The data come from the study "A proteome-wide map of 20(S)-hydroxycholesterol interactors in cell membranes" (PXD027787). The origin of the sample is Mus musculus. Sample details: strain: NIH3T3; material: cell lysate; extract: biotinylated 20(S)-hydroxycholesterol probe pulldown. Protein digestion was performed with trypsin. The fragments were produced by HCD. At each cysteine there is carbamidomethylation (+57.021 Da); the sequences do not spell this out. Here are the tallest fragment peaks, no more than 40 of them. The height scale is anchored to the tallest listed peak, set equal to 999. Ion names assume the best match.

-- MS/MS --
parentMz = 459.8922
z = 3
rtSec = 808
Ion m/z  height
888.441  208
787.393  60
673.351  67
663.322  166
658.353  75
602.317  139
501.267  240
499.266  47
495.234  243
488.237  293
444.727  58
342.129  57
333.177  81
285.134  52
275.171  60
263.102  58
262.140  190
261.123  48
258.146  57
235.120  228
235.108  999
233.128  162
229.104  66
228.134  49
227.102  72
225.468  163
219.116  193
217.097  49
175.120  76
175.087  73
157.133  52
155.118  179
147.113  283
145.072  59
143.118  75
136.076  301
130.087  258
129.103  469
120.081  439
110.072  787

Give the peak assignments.
147.113	y1
262.140	y2
488.237	y4
673.351	y6
787.393	y7
888.441	y8
444.727	y8²⁺
501.267	y9²⁺
263.102	b2
129.103	y1-H2O
130.087	y1-NH3
235.108	a2
227.102	int. PE
228.134	int. GGI
342.129	int. PED
120.081	immonium F

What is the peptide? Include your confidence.
DFGGITNGKPEDK
Probability: 99%